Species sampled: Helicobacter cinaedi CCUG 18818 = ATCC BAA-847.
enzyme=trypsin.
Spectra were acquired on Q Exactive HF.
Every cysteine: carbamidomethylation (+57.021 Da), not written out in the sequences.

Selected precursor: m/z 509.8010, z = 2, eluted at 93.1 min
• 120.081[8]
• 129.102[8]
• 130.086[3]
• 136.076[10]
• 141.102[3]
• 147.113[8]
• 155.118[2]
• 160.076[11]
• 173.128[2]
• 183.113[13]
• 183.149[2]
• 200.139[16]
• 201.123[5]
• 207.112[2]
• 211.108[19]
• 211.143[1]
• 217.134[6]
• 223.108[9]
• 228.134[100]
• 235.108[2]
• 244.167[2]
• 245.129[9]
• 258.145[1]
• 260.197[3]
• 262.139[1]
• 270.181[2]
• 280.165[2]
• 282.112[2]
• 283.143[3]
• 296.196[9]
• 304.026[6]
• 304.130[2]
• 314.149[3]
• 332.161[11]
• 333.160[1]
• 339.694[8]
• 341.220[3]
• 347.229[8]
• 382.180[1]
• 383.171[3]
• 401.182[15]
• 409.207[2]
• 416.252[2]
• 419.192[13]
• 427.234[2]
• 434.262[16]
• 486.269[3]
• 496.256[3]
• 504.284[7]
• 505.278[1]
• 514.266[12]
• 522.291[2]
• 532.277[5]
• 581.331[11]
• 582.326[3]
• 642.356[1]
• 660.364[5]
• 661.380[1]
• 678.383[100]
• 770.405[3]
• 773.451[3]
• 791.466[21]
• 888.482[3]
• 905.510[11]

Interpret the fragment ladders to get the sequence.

Precursor (2+) at m/z 509.8010: neutral mass 1017.587 Da.

We read the y series from the C-terminus, starting from water plus a proton (19.018):
y1 147.113: +128.095 = K
y2 260.197: +113.084 = L/I
y3 347.229: +87.032 = S
y4 434.262: +87.033 = S
y5 581.331: +147.069 = F
y6 678.383: +97.052 = P
y7 791.466: +113.083 = L/I
y8 905.510: +114.044 = N
From the end of the y ladder to the whole peptide (MH+): 113.08 = L/I

The b ions, taken from the N-terminus, build up from a proton (1.007):
b2 228.134: +227.127 = a gap consistent with A + R, or L/I + N, or Q + V
b3 341.220: +113.086 = L/I

The matching peptide is INIPFSSIK; 1017.586 Da is its calculated mass. The mass differences alone cannot distinguish L from I.

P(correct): 99%
Identified fragments: 120.081 imm(F), 129.102 y1-18, 130.086 y1-17, 147.113 y1, 173.128 int. SI-28, 183.113 int. SI-18, 183.149 int. IP-28, 200.139 a2, 201.123 int. SI, 207.112 int. FS-28, 211.108 b2-17, 211.143 int. IP, 217.134 int. PF-28, 228.134 b2, 235.108 int. FS, 245.129 int. PF, 260.197 y2, 314.149 int. PFS-18, 332.161 int. PFS, 339.694 y6^2, 341.220 b3, 347.229 y3, 416.252 y4-18, 419.192 int. PFSS, 434.262 y4, 532.277 int. PFSSI, 581.331 y5, 678.383 y6, 773.451 y7-18, 791.466 y7, 888.482 y8-17, 905.510 y8